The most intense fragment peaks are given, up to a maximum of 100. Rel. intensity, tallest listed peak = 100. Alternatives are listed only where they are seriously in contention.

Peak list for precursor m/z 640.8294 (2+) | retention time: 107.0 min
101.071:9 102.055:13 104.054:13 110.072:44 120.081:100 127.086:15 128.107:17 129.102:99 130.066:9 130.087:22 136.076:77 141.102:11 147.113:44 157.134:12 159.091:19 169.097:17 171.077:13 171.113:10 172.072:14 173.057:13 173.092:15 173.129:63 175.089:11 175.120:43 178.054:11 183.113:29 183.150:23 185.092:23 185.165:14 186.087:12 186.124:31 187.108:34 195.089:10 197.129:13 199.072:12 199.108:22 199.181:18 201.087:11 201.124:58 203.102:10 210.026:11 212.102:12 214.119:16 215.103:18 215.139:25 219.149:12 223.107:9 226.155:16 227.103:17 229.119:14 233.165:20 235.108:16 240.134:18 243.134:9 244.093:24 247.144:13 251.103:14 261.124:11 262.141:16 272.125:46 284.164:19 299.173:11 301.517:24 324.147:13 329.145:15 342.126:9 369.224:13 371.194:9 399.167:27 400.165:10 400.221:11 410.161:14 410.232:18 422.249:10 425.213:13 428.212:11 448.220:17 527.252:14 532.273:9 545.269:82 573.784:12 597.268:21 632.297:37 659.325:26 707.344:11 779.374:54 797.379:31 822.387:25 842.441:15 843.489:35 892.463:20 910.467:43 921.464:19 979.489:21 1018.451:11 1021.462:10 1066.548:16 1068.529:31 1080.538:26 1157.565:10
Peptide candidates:
  VTTSLFSPWDK, 99%
Modifications: none
Formula: C60H89N13O18
Mass error: -0.5 ppm
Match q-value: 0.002
Neutral mass: 1279.644 Da
Peptide ends: one end was not made by the enzyme
Residues the ladder does not order: V1-T2, F6-S7
Ions assigned: Imm-F 120.081 | y1-18 129.102 | y4 545.269 | a2 173.129 | b2 201.124 | y6 779.374 | y1 147.113 | b2-18 183.113 | int. PWD 399.167 | y9 1080.538 | y1-17 130.087 | y8 979.489 | y7 892.463 | Imm-W 159.091 | b3-18 284.164 | y3 448.220 | y2 262.141 | b4-18 371.194

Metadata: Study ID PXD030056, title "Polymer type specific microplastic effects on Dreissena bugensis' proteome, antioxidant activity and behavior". Sample from Dreissena rostriformis bugensis. Conditions of this sample: material: digestive gland. Digestion: trypsin. Instrument = Q Exactive HF-X.